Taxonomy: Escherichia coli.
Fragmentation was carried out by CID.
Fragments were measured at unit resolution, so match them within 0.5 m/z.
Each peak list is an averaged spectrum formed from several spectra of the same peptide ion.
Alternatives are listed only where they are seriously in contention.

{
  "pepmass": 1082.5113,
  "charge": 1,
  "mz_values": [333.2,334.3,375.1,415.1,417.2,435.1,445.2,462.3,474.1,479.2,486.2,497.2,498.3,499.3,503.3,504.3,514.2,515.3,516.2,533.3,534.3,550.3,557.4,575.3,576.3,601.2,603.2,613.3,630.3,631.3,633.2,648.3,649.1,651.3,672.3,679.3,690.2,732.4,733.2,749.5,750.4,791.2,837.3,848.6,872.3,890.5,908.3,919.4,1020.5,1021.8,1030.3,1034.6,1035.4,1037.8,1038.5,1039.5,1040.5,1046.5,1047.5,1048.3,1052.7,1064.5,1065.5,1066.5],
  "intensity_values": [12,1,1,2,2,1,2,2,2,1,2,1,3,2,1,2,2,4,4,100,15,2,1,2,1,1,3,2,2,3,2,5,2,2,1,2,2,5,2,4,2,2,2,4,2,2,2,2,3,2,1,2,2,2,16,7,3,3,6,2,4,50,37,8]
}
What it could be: {"YAVTDAESAR": "99%"}
Elemental formula: C45H71N13O18; Monoisotopic mass: 1081.5040 Da; Bond coverage: 3 of 9; Order taken from the database: Y1-T4, A6-E7, S8-R10
Annotation: 333.2: y3 +SAR; 533.3: y5 +AE; 648.3: y6 +D; 890.5: b9-H2O; 1064.5: parent-H2O; 534.3: y5 M+1